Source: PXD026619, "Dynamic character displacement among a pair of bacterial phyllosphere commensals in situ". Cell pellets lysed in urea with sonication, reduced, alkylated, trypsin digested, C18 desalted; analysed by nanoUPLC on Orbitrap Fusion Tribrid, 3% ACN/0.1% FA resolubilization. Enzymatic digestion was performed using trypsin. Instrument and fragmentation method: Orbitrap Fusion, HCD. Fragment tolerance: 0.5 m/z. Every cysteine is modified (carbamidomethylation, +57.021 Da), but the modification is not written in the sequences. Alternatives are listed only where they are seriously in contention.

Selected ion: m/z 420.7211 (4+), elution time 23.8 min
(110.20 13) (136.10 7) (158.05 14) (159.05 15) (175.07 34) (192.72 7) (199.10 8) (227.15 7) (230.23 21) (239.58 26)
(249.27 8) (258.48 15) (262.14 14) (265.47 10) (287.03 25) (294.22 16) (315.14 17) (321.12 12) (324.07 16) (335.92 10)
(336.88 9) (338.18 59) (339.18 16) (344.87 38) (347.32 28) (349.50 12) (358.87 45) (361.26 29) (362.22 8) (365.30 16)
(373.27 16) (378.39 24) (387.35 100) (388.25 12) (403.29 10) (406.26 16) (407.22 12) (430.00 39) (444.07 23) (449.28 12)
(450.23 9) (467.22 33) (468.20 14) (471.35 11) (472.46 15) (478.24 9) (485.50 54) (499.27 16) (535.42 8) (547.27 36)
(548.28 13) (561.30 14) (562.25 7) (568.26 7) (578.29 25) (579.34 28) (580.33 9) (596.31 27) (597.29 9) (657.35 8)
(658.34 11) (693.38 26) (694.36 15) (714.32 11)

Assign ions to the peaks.
mz,ion
175.07,y1 +R
338.18,y2 +Y
467.22,y3 +E
596.31,y4 +E
693.38,y5 +P
347.32,y5^2
294.22,b2 +RH
478.24,b4 +LA
579.34,b5 +T
358.87,b6^2 +H
387.35,b7^2 +G
158.05,y1-NH3
321.12,y2-NH3
578.29,y4-H2O
561.30,b5-H2O
485.50,b9-H2O^2
110.20,H immonium
136.10,Y immonium
468.20,y3+i
580.33,b5+i
597.29,y4+i
694.36,y5+i

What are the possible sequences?
RHLATHGLTPEEYR
ID confidence: high

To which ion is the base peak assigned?
Identity of m/z 387.35: b7^2 - the first 7 residues (RHLATHG), charge 2+.

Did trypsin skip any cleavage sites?
Yes; the enzyme missed 1, after R1.